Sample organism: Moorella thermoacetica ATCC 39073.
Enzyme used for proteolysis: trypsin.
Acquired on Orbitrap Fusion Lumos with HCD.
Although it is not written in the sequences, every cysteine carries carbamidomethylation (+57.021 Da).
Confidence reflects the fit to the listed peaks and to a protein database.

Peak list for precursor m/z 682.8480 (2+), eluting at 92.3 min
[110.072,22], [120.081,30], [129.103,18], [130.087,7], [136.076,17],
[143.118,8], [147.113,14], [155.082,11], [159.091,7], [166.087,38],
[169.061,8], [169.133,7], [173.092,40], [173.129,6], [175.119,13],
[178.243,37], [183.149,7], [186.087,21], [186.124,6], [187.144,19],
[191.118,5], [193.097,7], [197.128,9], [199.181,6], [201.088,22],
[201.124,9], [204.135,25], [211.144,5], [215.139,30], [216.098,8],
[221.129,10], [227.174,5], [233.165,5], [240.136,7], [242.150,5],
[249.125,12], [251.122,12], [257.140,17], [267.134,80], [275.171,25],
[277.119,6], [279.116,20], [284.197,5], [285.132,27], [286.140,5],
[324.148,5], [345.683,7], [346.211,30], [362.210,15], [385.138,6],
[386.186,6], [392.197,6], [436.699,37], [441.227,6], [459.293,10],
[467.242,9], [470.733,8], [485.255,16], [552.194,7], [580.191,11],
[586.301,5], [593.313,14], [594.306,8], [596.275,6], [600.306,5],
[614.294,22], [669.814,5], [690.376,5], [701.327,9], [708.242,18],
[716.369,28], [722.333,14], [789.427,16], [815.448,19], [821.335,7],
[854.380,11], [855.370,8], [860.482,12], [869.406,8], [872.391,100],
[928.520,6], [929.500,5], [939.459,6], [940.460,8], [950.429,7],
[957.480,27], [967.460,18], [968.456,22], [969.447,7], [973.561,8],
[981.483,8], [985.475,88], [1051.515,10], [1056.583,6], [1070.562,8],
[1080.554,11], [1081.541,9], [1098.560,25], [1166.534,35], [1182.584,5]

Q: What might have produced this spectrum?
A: HFTVESNGLLTF
ID confidence: high

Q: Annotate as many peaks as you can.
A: 872.391 is b8, 985.475 is b9, 267.134 is y2, 166.087 is y1, 436.699 is b8^2, 215.139 is internal LT, 120.081 is imm(F), 957.480 is a9, 285.132 is b2, 1098.560 is b10, 968.456 is b9-17, 110.072 is imm(H), 614.294 is b5, 187.144 is internal LT-28, 967.460 is b9-18, 257.140 is a2, 485.255 is b4, 362.210 is y3-18, 249.125 is y2-18, 854.380 is b8-18, 1080.554 is y10, 701.327 is b6, 197.128 is internal LT-18, 201.124 is internal TV, 1081.541 is b10-17, 467.242 is b4-18, 855.370 is b8-17, 1070.562 is a10, 386.186 is b3, 173.129 is internal TV-28, 199.181 is internal LL-28, 284.197 is internal GLL, 227.174 is internal LL, 586.301 is a5, 600.306 is b11^2, 1182.584 is b11-17

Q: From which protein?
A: glucose-6-phosphate isomerase (Moth_0508, Q2RL51), residues 6 to 17; the same sequence is also encoded elsewhere (other genes: 1).

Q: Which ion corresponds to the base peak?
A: m/z 872.391 is due to b8, that is, the first 8 residues (HFTVESNG), charge 1+.